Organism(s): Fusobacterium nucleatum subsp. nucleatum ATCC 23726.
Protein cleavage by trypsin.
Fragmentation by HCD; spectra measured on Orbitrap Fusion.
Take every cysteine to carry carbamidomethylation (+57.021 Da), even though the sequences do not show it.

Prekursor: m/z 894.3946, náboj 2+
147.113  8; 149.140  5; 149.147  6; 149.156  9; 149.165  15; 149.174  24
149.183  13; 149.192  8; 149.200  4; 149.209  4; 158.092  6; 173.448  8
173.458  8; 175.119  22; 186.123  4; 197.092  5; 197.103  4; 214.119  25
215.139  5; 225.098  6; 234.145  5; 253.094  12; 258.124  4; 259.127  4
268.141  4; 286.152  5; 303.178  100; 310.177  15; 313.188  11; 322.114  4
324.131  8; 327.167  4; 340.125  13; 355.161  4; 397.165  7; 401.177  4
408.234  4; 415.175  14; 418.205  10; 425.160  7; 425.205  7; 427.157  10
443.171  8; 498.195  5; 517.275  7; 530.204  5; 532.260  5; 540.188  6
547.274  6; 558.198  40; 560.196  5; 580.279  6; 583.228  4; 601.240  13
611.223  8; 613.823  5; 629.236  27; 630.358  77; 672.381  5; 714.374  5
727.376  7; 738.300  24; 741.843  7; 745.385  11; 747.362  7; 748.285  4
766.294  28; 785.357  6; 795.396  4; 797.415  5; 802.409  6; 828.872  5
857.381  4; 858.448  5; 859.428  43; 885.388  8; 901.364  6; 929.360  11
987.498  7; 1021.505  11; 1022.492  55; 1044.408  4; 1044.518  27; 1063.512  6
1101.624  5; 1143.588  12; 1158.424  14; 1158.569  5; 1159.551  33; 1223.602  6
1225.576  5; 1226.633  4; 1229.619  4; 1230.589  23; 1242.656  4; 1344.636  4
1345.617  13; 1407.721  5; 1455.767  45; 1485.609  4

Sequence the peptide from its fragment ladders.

Charge 2+ and m/z 894.3946 put the neutral mass of the precursor at 1786.775 Da.

The y-ion series, read from the C-terminus, with a start of 19.018 (water plus a proton):
y1 175.119: +156.101 = R
y 303.178: +128.059 = perhaps Q, or A + G (order unknown)
y 418.205: +115.027 = D
y 517.275: +99.070 = V
y 630.358: +113.083 = L/I
y 745.385: +115.027 = possibly D
y 802.409: +57.024 = G
y 859.428: +57.019 = G
y 1022.492: +163.064 = Y
y 1159.551: +137.059 = H
y 1230.589: +71.038 = A
y 1345.617: +115.028 = D
Taking the last y ion from MH+ leaves 442.16 = a gap (residues unknown)

b series, N-terminal end first, starting from the mass of a proton (1.007):
b 443.171: +442.164 = a gap (residues unknown)
b 558.198: +115.027 = D
b 629.236: +71.038 = A
b 766.294: +137.058 = H
b 929.360: +163.066 = Y
b 1158.424: +229.064 = perhaps D + N (order unknown)
b 1485.609: +327.185 = a gap (residues unknown)
The gap from the last b ion to the whole peptide (MH+, less water) is 284.16, which corresponds to perhaps Q + R (order unknown)

Reading, N- to C-terminus: [442.164 Da]DAHYGG[115.027 Da]LVD[128.059 Da]R (unresolved stretches are given as masses). I and L are not distinguished.

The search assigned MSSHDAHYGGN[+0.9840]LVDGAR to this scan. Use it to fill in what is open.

442.164 = MSSH (calculated 442.163)
115.027 = N[+0.9840] (calculated 115.027)
128.059 = GA (calculated 128.059)
Whole peptide: calculated 1786.769 Da, measured 1786.775.

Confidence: almost certain
Peak labels: 158.09: y1-NH3; 175.12: y1; 197.10: int(SH-CO); 225.10: int(SH); 253.09: int(HD); 286.15: y3-NH3; 303.18: y3; 322.11: int(SHD-H2O); 324.13: int(HDA); 340.13: int(SHD); 401.18: y4-NH3; 415.18: a4; 418.21: y4; 425.16: b4-H2O; 427.16: int(SSHD); 443.17: b4; 517.28: y5; 530.20: a5; 540.19: b5-H2O; 558.20: b5; 580.28: y11++; 601.24: a6; 611.22: b6-H2O; 629.24: b6; 630.36: y6; 727.38: y7-H2O; 738.30: a7; 741.84: y14++; 745.39: y7; 748.29: b7-H2O; 766.29: b7; 785.36: y15++; 802.41: y8; 828.87: y16++; 859.43: y9; 885.39: p-H2O++; 901.36: a8; 929.36: b8; 1022.49: y10; 1158.42: b11; 1159.55: y11; 1230.59: y12; 1345.62: y13; 1485.61: b14